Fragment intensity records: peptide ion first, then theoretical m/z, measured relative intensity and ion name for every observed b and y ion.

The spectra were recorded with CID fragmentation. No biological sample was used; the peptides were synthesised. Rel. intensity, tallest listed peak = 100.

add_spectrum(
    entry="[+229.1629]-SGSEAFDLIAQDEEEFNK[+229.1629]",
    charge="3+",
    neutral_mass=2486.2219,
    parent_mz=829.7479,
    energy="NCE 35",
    MZ=np.array([1592.764, 1463.722, 1348.695, 1338.637, 1267.600, 1220.636, 1149.599, 1139.542, 1086.021, 1057.510, 1036.515, 1024.515, 1013.994, 949.473, 923.431, 913.954, 895.472, 840.420, 808.404, 766.430, 726.364, 669.822, 661.335, 637.387, 634.304, 590.298, 570.275, 512.761, 490.319, 461.256, 448.240, 383.718, 376.276, 374.224, 317.202]),
    intensity=np.array([2, 3, 15, 9, 7, 25, 100, 17, 2, 6, 44, 13, 3, 2, 25, 2, 17, 1, 75, 31, 7, 15, 22, 46, 11, 8, 8, 2, 46, 2, 2, 1, 33, 4, 1]),
    assignment=["b(13)", "b(12)", "b(11)", "y(9)", "y(8)", "b(10)", "b(9)", "y(7)", "y(17)²⁺", "y(16)²⁺", "b(8)", "y(6)", "y(15)²⁺", "y(14)²⁺", "b(7)", "y(13)²⁺", "y(5)", "y(12)²⁺", "b(6)", "y(4)", "y(10)²⁺", "y(9)²⁺", "b(5)", "y(3)", "y(8)²⁺", "b(4)", "y(7)²⁺", "y(6)²⁺", "y(2)", "b(3)", "y(5)²⁺", "y(4)²⁺", "y(1)", "b(2)", "b(1)"]
)

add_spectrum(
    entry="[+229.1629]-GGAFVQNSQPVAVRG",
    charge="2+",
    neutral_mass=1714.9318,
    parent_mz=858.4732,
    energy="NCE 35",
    MZ=np.array([1484.806, 1429.755, 1385.737, 1372.733, 1314.700, 1301.696, 1215.632, 1154.628, 1118.579, 1055.559, 990.521, 927.501, 903.489, 820.957, 813.458, 789.446, 726.426, 715.381, 686.870, 661.387, 651.352, 598.367, 577.817, 562.319, 501.314, 415.250, 402.246, 344.213, 331.209, 287.192]),
    intensity=np.array([7, 11, 10, 10, 22, 34, 3, 39, 100, 79, 23, 38, 33, 79, 36, 43, 18, 2, 8, 64, 1, 75, 1, 81, 3, 33, 10, 16, 7, 9]),
    assignment=["b(13)", "y(14)", "b(12)", "y(13)", "b(11)", "y(12)", "b(10)", "y(11)", "b(9)", "y(10)", "b(8)", "y(9)", "b(7)", "b(14)²⁺", "y(8)", "b(6)", "y(7)", "y(14)²⁺", "y(13)²⁺", "b(5)", "y(12)²⁺", "y(6)", "y(11)²⁺", "b(4)", "y(5)", "b(3)", "y(4)", "b(2)", "y(3)", "b(1)"]
)

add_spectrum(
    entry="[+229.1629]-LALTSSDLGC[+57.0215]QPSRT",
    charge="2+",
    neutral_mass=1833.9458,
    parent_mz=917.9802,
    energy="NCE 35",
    MZ=np.array([1559.794, 1492.706, 1472.762, 1421.669, 1375.709, 1308.585, 1247.650, 1207.537, 1120.505, 1087.620, 1033.473, 1030.598, 918.446, 858.451, 805.362, 802.487, 748.341, 746.857, 715.455, 711.338, 654.796, 628.423, 588.310, 560.756, 527.375, 517.240, 460.251, 459.727, 414.291, 403.185, 363.199, 343.254]),
    intensity=np.array([2, 78, 1, 51, 58, 85, 20, 59, 29, 15, 26, 38, 7, 51, 48, 34, 13, 6, 40, 4, 2, 67, 15, 2, 96, 6, 36, 5, 100, 1, 2, 69]),
    assignment=["b(13)", "y(14)", "b(12)", "y(13)", "b(11)", "y(12)", "b(10)", "y(11)", "y(10)", "b(9)", "y(9)", "b(8)", "y(8)", "b(14)²⁺", "y(7)", "b(6)", "y(6)", "y(14)²⁺", "b(5)", "y(13)²⁺", "y(12)²⁺", "b(4)", "y(5)", "y(10)²⁺", "b(3)", "y(9)²⁺", "y(4)", "y(8)²⁺", "b(2)", "y(7)²⁺", "y(3)", "b(1)"]
)

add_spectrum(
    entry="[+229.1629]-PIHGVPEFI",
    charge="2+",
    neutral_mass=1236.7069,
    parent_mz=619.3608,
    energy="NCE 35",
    MZ=np.array([959.551, 798.414, 733.456, 634.387, 604.334, 577.366, 553.813, 505.266, 480.279, 440.307, 367.232, 317.697, 279.170]),
    intensity=np.array([3, 2, 100, 3, 2, 7, 43, 63, 24, 3, 5, 2, 5]),
    assignment=["b(7)", "y(7)", "b(5)", "b(4)", "y(5)", "b(3)", "b(8)²⁺", "y(4)", "b(7)²⁺", "b(2)", "b(5)²⁺", "b(4)²⁺", "y(2)"]
)

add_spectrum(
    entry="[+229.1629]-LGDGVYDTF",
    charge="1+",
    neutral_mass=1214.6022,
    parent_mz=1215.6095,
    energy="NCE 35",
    MZ=np.array([1050.531, 949.483, 873.362, 834.456, 671.393, 572.324, 515.303, 400.276, 343.254]),
    intensity=np.array([18, 100, 2, 13, 15, 6, 41, 2, 1]),
    assignment=["b(8)", "b(7)", "y(8)", "b(6)", "b(5)", "b(4)", "b(3)", "b(2)", "b(1)"]
)

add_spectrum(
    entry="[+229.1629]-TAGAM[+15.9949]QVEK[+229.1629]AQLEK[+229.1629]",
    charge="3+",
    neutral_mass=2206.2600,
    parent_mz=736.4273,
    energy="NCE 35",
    MZ=np.array([795.440, 695.892, 587.882, 376.276]),
    intensity=np.array([100, 100, 100, 100]),
    assignment=["b(11)²⁺", "b(9)²⁺", "y(6)²⁺", "y(1)"]
)

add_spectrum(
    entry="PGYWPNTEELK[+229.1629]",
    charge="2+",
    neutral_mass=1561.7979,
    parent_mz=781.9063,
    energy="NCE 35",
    MZ=np.array([1408.731, 1245.668, 1187.537, 1074.453, 1059.588, 962.536, 945.410, 848.493, 747.445, 715.320, 704.869, 623.337, 618.402, 601.277, 530.298, 504.224, 489.360, 376.276, 318.145]),
    intensity=np.array([3, 4, 4, 2, 100, 5, 2, 7, 9, 3, 2, 20, 10, 2, 9, 17, 7, 9, 15]),
    assignment=["y(9)", "y(8)", "b(10)", "b(9)", "y(7)", "y(6)", "b(8)", "y(5)", "y(4)", "b(6)", "y(9)²⁺", "y(8)²⁺", "y(3)", "b(5)", "y(7)²⁺", "b(4)", "y(2)", "y(1)", "b(3)"]
)

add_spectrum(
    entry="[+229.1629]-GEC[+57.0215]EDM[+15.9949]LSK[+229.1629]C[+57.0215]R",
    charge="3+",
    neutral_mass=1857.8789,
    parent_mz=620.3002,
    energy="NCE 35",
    MZ=np.array([820.334, 705.307, 577.797, 520.283]),
    intensity=np.array([100, 9, 9, 45]),
    assignment=["b(5)", "b(4)", "y(7)²⁺", "y(6)²⁺"]
)

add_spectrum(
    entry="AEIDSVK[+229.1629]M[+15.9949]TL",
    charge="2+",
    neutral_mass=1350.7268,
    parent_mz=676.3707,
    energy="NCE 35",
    MZ=np.array([1151.654, 1119.592, 1038.570, 972.556, 923.543, 836.511, 737.443, 640.852, 615.298, 610.823, 576.331, 560.299, 519.789, 516.230, 486.782, 462.275, 429.198, 380.185, 314.171, 233.150, 201.087]),
    intensity=np.array([1, 2, 9, 15, 10, 7, 32, 3, 9, 100, 25, 17, 4, 5, 3, 2, 6, 5, 3, 1, 2]),
    assignment=["y(8)", "b(8)", "y(7)", "b(7)", "y(6)", "y(5)", "y(4)", "y(9)²⁺", "b(6)", "b(9)²⁺", "y(8)²⁺", "b(8)²⁺", "y(7)²⁺", "b(5)", "b(7)²⁺", "y(6)²⁺", "b(4)", "y(3)", "b(3)", "y(2)", "b(2)"]
)

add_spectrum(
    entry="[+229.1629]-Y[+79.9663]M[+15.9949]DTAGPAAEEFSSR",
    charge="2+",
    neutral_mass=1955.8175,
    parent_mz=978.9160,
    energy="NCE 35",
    MZ=np.array([1782.713, 1608.649, 1484.632, 1461.581, 1337.597, 1332.538, 1222.570, 1203.495, 1132.458, 1121.522, 1061.421, 1050.485, 993.464, 964.368, 907.347, 896.411, 836.310, 825.374, 754.337, 735.262, 625.294, 620.235, 497.235, 496.251, 473.200, 349.183]),
    intensity=np.array([1, 4, 3, 9, 4, 13, 100, 9, 10, 13, 2, 43, 24, 13, 63, 3, 5, 21, 15, 51, 19, 2, 3, 16, 9, 4]),
    assignment=["b(14)", "b(12)", "y(14)", "b(11)", "y(13)", "b(10)", "y(12)", "b(9)", "b(8)", "y(11)", "b(7)", "y(10)", "y(9)", "b(6)", "b(5)", "y(8)", "b(4)", "y(7)", "y(6)", "b(3)", "y(5)", "b(2)", "y(9)²⁺", "y(4)", "b(1)", "y(3)"]
)

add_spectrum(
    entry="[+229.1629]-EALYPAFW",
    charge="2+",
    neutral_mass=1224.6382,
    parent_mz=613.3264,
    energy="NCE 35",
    MZ=np.array([1021.556, 874.487, 796.403, 706.397, 683.319, 543.334, 520.255, 430.250, 423.203, 359.213, 352.166, 205.097]),
    intensity=np.array([49, 43, 4, 100, 9, 18, 95, 6, 3, 1, 20, 12]),
    assignment=["b(7)", "b(6)", "y(6)", "b(4)", "y(5)", "b(3)", "y(4)", "b(2)", "y(3)", "b(1)", "y(2)", "y(1)"]
)